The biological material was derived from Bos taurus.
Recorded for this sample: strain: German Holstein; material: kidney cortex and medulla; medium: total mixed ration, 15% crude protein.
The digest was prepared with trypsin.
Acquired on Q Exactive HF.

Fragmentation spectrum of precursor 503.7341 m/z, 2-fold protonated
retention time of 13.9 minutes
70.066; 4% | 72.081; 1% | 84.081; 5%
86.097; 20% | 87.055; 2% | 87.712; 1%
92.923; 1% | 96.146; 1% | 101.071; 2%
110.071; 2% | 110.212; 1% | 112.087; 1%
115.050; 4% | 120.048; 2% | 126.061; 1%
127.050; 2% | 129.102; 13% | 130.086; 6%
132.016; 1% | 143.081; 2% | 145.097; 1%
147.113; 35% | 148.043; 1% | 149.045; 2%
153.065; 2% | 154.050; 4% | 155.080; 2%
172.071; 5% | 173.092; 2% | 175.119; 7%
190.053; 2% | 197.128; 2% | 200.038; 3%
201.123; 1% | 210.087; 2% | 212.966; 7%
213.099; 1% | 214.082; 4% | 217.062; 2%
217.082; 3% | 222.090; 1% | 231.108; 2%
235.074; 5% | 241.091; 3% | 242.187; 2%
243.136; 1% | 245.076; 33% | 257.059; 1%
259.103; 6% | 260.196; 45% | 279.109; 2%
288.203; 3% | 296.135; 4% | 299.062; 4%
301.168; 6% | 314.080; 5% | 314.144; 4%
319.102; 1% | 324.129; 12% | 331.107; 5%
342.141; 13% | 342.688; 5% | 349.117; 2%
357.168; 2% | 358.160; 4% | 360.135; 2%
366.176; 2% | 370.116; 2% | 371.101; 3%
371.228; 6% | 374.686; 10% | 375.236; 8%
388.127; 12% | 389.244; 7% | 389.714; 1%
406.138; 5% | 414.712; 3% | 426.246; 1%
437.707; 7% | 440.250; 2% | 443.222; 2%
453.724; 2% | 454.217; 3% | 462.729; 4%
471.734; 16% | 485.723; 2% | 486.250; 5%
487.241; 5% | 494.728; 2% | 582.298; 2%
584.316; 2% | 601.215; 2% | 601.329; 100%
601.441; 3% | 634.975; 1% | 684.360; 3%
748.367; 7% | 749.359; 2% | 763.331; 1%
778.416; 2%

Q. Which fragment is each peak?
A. y(1) +R = 175.12; y(2) +L = 288.20; y(3) +S = 375.24; y(5) +PE = 601.33; y(5)(2+) = 301.17; y(6) +M(ox) = 748.37; y(6)(2+) = 374.69; b(2) +GG = 115.05; b(3) +G = 172.07; b(4) +S = 259.10; b(5) +M(ox) = 406.14; y(6)-CH4SO(2+) = 342.69; y(6)-NH3(2+) = 366.18; y(8)-H2O(2+) = 437.71; b(4)-H2O = 241.09; b(5)-CH4SO = 342.14; b(5)-H2O = 388.13; a(2) = 87.06; a(4) = 231.11; precursor-CH4SO(2+) = 471.73; precursor-H2O(2+) = 494.73; internal-GGSM(ox) = 349.12; imm P = 70.07; imm L/I = 86.10; imm R-NH3 = 112.09

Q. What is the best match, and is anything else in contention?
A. GGGSM(ox)PESLR 99%

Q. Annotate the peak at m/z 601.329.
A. m/z 601.329: y(5), the last 5 residues (PESLR), charge 1+.

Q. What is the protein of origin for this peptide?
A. UDP-glucose 4-epimerase (GALE, Q3T105), residues 41 to 50.

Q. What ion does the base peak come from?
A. m/z: 601.329 | Ion: y(5) | Description: the last 5 residues (PESLR), charge 1+

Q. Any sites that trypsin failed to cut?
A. There are none.